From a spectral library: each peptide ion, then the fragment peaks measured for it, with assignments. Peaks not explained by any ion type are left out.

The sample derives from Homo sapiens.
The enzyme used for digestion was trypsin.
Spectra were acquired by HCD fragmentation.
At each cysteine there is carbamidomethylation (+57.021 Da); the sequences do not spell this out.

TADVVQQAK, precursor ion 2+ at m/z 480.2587
BEGIN PEAKS
129.102 (int. 6) y1-H2O
130.086 (int. 2) y1-NH3
145.096 (int. 100) a2
147.112 (int. 3) y1
173.091 (int. 48) b2
187.107 (int. 14) internal DV-CO
200.101 (int. 2) internal QA
215.102 (int. 9) internal DV
218.149 (int. 3) y2
228.133 (int. 6) internal VQ
257.124 (int. 3) internal QQ
270.105 (int. 4) b3-H2O
288.118 (int. 46) b3
328.159 (int. 3) internal QQA
328.196 (int. 3) y3-H2O
329.179 (int. 10) y3-NH3
346.208 (int. 14) y3
356.191 (int. 7) internal VQQ
359.189 (int. 7) a4
387.184 (int. 3) b4
457.241 (int. 18) y4-NH3
474.267 (int. 13) y4
573.332 (int. 41) y5
672.399 (int. 17) y6
770.407 (int. 3) y7-NH3
787.426 (int. 55) y7
858.470 (int. 3) y8
END PEAKS
Confidence in the match: confident

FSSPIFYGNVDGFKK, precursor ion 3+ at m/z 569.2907
BEGIN PEAKS
120.080 (int. 100) F immonium
129.102 (int. 32) y1-H2O
130.086 (int. 5) y1-NH3
136.075 (int. 35) Y immonium
147.112 (int. 11) y1
183.149 (int. 16) internal PI-CO
207.112 (int. 13) a2
211.143 (int. 6) internal PI
217.097 (int. 10) b2-H2O
235.107 (int. 4) b2
275.207 (int. 4) y2
479.295 (int. 12) y4
514.266 (int. 4) y9 2+
594.323 (int. 10) y5
864.454 (int. 13) y8
1027.511 (int. 13) y9
1174.589 (int. 17) y10
END PEAKS
Confidence in the match: confident

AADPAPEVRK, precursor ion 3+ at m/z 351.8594
BEGIN PEAKS
115.086 (int. 75) a2
129.102 (int. 24) y1-H2O
130.086 (int. 10) y1-NH3
141.101 (int. 47) internal PA-CO
143.081 (int. 49) b2
147.112 (int. 18) y1
159.076 (int. 8) internal AD-CO
169.096 (int. 39) internal PA
185.091 (int. 23) internal DP-CO
187.070 (int. 8) internal AD
213.086 (int. 31) internal DP
258.108 (int. 10) b3
284.122 (int. 21) internal ADP
314.690 (int. 65) y5 2+
350.209 (int. 10) y6 2+
398.735 (int. 25) y7 2+
402.280 (int. 22) y3
531.323 (int. 11) y4
628.374 (int. 100) y5
699.410 (int. 18) y6
END PEAKS
Confidence in the match: confident

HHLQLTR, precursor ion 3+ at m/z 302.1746
BEGIN PEAKS
110.071 (int. 20) H immonium
112.087 (int. 2) R-NH3 immonium
138.066 (int. 6) b2 2+
158.093 (int. 6) y1-NH3
175.119 (int. 31) y1
197.128 (int. 3) internal LT-H2O
215.140 (int. 2) internal LT
247.129 (int. 9) a2
250.152 (int. 3) y4-H2O 2+
258.156 (int. 2) y2-H2O
258.637 (int. 6) b4 2+
259.141 (int. 14) y2-NH3
275.125 (int. 100) b2
276.166 (int. 38) y2
370.198 (int. 41) b3-H2O
371.242 (int. 2) y3-H2O
388.209 (int. 7) b3
389.251 (int. 42) y3
499.300 (int. 2) y4-H2O
500.283 (int. 48) y4-NH3
516.269 (int. 2) b4
517.308 (int. 9) y4
END PEAKS
Confidence in the match: confident

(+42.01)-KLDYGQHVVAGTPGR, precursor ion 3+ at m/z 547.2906
BEGIN PEAKS
143.118 (int. 11) a1
175.119 (int. 22) y1
256.202 (int. 90) a2
284.197 (int. 18) b2
312.166 (int. 11) y3-NH3
329.193 (int. 23) y3
399.226 (int. 18) b3
442.717 (int. 33) b7 2+
447.252 (int. 16) y9 2+
487.263 (int. 29) y5
492.251 (int. 11) b8 2+
539.792 (int. 14) y11 2+
558.299 (int. 53) y6
621.323 (int. 28) y12 2+
657.368 (int. 100) y7
678.836 (int. 66) y13 2+
735.380 (int. 23) y14 2+
747.364 (int. 13) b6
756.437 (int. 37) y8
893.498 (int. 15) y9
END PEAKS
Confidence in the match: confident